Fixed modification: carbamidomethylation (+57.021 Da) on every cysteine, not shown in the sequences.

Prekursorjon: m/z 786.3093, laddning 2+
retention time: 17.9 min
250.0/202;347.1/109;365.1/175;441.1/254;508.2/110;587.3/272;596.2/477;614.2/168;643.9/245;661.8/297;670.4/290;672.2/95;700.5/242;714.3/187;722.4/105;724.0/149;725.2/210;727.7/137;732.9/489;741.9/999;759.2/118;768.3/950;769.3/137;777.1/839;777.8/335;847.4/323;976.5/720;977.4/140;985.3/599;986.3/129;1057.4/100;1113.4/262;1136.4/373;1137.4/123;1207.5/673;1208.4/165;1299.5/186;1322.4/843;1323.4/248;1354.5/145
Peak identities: [(250.0, "y(2)"), (365.1, "y(3)"), (596.2, "y(5)"), (725.2, "y(6)"), (985.3, "y(8)"), (1113.4, "y(9)"), (1299.5, "y(11)"), (714.3, "y(13) 2+"), (587.3, "b(7)"), (847.4, "b(9)"), (976.5, "b(10)"), (1136.4, "b(11)"), (1207.5, "b(12)"), (1322.4, "b(13)"), (661.8, "b(13) 2+"), (741.9, "b(14) 2+"), (347.1, "y(3)-H2O"), (441.1, "b(6)-H2O"), (777.1, "prec-H2O 2+"), (977.4, "b(10) iso1"), (986.3, "y(8) iso1"), (1137.4, "b(11) iso1"), (1208.4, "b(12) iso1"), (1323.4, "b(13) iso1")]
Putative peptide: GSGAGEKPYECADCA
Estimated confidence: secure, 99%
Calculated mass: 1570.6028 Da
Mass error: +0.8 ppm
Matched intensity: 70%
Backbone bonds with an ion: 10 of 14
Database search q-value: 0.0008
Precursor neutral mass: 1570.604 Da
Residues whose order the peaks leave open: G1-S2, G3-A4, G5-E6, P8-Y9

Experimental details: Recorded for this sample: run type: standard; material: synthetic tryptic peptide pool. The instrument in this experiment was Orbitrap Fusion ETD; ions were fragmented by CID. Fragment m/z values are accurate only to about 0.5. These are synthetic peptides, not a digest.